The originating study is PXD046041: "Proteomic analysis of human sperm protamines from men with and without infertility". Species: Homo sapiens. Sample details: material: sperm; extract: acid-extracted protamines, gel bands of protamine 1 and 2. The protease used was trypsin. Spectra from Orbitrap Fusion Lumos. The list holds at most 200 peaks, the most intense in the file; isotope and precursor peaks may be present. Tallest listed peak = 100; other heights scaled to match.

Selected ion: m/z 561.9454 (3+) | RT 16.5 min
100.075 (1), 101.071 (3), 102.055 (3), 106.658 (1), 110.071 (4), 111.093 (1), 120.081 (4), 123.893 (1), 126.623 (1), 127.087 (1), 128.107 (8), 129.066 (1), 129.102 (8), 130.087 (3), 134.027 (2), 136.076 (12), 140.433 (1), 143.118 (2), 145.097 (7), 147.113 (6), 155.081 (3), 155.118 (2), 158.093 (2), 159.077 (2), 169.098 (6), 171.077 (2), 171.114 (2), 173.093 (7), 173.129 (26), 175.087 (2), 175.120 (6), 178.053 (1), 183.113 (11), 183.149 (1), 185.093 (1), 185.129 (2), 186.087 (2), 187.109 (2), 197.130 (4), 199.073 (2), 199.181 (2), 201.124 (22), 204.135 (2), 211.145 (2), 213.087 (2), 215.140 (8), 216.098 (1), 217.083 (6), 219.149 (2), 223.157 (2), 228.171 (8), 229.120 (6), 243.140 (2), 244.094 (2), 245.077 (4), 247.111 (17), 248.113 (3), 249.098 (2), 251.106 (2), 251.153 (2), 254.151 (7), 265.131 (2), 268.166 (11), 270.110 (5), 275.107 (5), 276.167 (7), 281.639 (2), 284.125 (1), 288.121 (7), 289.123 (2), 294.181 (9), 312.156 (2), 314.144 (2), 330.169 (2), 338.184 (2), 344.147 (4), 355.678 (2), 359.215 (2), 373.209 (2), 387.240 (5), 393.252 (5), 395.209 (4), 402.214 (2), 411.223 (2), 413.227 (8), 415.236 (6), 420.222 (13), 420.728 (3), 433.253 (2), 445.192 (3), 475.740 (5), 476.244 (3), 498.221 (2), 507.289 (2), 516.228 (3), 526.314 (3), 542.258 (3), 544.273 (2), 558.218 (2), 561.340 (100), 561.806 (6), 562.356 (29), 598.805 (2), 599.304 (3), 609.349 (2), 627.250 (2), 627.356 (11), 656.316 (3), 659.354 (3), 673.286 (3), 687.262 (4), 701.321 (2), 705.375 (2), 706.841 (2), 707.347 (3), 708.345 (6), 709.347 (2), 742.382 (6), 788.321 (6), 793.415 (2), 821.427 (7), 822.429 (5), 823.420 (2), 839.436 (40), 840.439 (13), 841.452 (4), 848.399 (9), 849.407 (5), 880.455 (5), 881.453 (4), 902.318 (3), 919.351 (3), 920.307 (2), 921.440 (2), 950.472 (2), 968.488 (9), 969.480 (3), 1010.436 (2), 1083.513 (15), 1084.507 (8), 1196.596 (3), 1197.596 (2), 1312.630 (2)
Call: VTATDLDEPDTLHTR
Confidence: confident, 99%
Modified residues: none | Elemental formula: C70H114N20O28 | Calculated monoisotopic mass: 1682.8111 Da | Mass error: +1.9 ppm | Share of listed intensity explained: 46% | Cleavages seen: 13 of 14 | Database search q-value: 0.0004 | Protein match: Desmocollin-1 (DSC1, Q08554) | Residues: 264-278 | Protein's organism: Homo sapiens | Precursor neutral mass: 1682.814 Da | Order not shown by the fragments: V1-T2
Peak annotations:
102.055 Imm-E
110.071 Imm-H
145.097 internal TA-CO
155.081 internal TA-H2O
158.093 y1-NH3
173.093 internal TA
173.129 a2
175.120 y1
183.113 b2-H2O
185.093 internal PD-CO
197.130 internal TL-H2O
199.073 internal TD-H2O
201.124 b2
213.087 internal PD
215.140 internal TL
217.083 internal TD
223.157 internal LH-CO
229.120 internal DL
245.077 internal DE
251.153 internal LH
254.151 b3-H2O
270.110 internal ATD-H2O
276.167 y2
288.121 internal ATD
289.123 internal ATD iso1
312.156 internal TDL-H2O
330.169 internal TDL
344.147 internal DLD
373.209 b4
395.209 y3-H2O
411.223 y7-H2O^2+
413.227 y3
420.222 y7^2+
445.192 internal TDLD
475.740 y8-H2O^2+
476.244 y8-H2O^2+ iso1
526.314 y4
542.258 y9^2+
598.805 y10^2+
599.304 y10^2+ iso1
609.349 y5-H2O
627.356 y5
656.316 y11^2+
706.841 y12^2+
707.347 y12^2+ iso1
742.382 y6
821.427 y7-H2O
822.429 y7-H2O iso1
839.436 y7
840.439 y7 iso1
950.472 y8-H2O
968.488 y8
1083.513 y9
1084.507 y9 iso1
1196.596 y10
1197.596 y10 iso1